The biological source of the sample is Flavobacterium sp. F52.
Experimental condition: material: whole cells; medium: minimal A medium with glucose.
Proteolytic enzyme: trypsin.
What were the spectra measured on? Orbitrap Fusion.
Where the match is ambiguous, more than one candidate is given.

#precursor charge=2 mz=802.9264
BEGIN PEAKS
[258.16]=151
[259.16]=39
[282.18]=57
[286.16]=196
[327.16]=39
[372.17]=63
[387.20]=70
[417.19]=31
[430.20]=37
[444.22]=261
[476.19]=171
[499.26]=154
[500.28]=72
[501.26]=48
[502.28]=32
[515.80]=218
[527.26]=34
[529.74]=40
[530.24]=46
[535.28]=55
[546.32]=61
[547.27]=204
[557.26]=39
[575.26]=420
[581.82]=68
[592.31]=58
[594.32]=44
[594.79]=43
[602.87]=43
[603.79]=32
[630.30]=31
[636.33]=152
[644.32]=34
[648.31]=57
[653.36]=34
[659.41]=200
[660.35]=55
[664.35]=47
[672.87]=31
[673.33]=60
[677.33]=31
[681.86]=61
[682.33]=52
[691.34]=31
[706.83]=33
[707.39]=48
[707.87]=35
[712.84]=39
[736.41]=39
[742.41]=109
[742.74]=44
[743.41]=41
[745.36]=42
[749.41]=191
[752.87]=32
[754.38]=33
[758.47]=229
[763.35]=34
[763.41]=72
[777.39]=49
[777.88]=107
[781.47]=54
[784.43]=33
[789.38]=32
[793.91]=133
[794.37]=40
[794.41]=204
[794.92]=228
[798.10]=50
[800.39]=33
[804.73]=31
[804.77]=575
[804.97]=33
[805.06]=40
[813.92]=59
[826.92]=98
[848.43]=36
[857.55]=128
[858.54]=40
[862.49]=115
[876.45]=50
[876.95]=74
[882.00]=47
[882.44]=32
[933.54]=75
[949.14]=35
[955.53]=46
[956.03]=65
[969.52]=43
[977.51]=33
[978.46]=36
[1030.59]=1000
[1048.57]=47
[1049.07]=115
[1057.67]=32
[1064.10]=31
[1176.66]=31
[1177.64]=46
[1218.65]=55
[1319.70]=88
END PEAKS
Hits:
- WVTGMPALLTSATTR [secure, 99%]
PTMs: none | Share of listed intensity explained: 45% | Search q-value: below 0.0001
Identified fragments: 535.28 y5, 636.33 y6 +T, 749.41 y7 +L, 862.49 y8 +L, 933.54 y9 +A, 1030.59 y10 +P, 515.80 y10(2+), 1218.65 y12 +GM, 1319.70 y13 +T, 660.35 y13(2+), 286.16 b2 +WV, 387.20 b3 +T, 444.22 b4 +G, 575.26 b5 +M, 969.52 b9, 557.26 b5-H2O, 258.16 a2, 547.27 a5, 793.91 prec-H2O(2+), 794.41 prec-NH3(2+), 282.18 int. PAL, 794.92 prec-NH3(2+)+i